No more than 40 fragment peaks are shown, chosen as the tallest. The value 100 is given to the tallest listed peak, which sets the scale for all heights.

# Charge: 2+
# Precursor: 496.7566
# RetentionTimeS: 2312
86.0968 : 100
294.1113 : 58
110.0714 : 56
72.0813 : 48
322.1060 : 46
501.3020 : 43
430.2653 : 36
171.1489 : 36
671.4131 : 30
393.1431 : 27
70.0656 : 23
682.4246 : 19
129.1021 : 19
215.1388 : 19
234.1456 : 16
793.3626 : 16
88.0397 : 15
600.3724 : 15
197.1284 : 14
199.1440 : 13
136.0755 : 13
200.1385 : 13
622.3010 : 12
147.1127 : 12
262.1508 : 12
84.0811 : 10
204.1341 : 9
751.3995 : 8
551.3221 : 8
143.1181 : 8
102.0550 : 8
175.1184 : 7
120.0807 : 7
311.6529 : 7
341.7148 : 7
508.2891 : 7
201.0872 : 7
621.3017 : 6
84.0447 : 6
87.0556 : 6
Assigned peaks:
| m/z | ion |
|---|---|
| 70.0656 | immonium P |
| 72.0813 | immonium V |
| 84.0811 | immonium K-NH3 |
| 86.0968 | immonium L/I |
| 129.1021 | y1-H2O |
| 147.1127 | y1 |
| 197.1284 | internal-PV |
| 234.1456 | y2 |
| 294.1113 | a3 |
| 322.1060 | b3 |
| 393.1431 | b4 |
| 430.2653 | y4 |
| 501.3020 | y5 |
| 600.3724 | y6 |
| 671.4131 | y7 |
Proposed sequence: C[+47.9847]GIAVAPVSK
Confidence in the match: fairly confident
Share of listed intensity explained: 61%
Backbone bonds with an ion: 6 of 9
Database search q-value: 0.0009
Protein match: Dipeptidyl peptidase 4 (DPP4, P81425)
Protein's organism: Bos taurus
Observed mass: 991.499 Da
Order not fixed by the main ion series: C1-I3, P7-V8

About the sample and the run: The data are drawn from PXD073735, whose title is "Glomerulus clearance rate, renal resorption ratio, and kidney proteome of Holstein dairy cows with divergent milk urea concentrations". Source species: Bos taurus. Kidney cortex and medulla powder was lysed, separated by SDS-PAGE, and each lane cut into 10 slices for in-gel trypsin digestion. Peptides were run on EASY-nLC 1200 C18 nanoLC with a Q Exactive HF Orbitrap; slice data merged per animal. Experimental condition: strain: German Holstein; material: kidney cortex and medulla; medium: total mixed ration, 15% crude protein. Cleavage enzyme: trypsin. Analysis was carried out on Q Exactive HF.